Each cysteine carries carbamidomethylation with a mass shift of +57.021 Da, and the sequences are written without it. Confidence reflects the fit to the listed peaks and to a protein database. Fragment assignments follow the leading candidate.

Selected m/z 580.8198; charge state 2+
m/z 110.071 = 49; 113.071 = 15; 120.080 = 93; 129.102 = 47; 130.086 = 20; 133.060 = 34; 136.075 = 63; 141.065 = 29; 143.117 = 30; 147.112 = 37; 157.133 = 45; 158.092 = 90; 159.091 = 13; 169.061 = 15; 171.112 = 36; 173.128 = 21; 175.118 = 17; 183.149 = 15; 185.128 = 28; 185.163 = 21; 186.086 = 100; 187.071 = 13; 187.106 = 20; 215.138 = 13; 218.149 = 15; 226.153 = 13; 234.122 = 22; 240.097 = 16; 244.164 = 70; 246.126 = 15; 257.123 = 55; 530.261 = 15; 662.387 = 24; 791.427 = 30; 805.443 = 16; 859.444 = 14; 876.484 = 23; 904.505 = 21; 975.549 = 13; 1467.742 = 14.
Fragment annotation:
- immonium F, 120.080
- y1-H2O, 129.102
- y1-NH3, 130.086
- y1, 147.112
- internal AL-CO, 157.133
- a2, 158.092
- b2-NH3, 169.061
- internal AL, 185.128
- b2, 186.086
- internal EG, 187.071
- internal TL, 215.138
- y2-H2O, 226.153
- b3-NH3, 240.097
- y2, 244.164
- b3, 257.123
- y6, 662.387
- y7, 791.427
- y8, 904.505
- y9, 975.549
Candidate: NAALEGFTLPK
Match confidence: 0.99
Molecular formula: C53H85N13O16 | Monoisotopic mass: 1159.6237 Da | Error: +1.1 ppm | Explained intensity: 60% | Bond coverage: 6 of 10 | Measured neutral mass: 1159.625 Da | Residues whose order the peaks leave open: N1-A2, G6-L9

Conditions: Enzymatic digestion was performed using trypsin. Acquisition instrument: Q Exactive. Peaks come from MaxQuant's processed lists, in which most multiply charged fragments are given as 1+.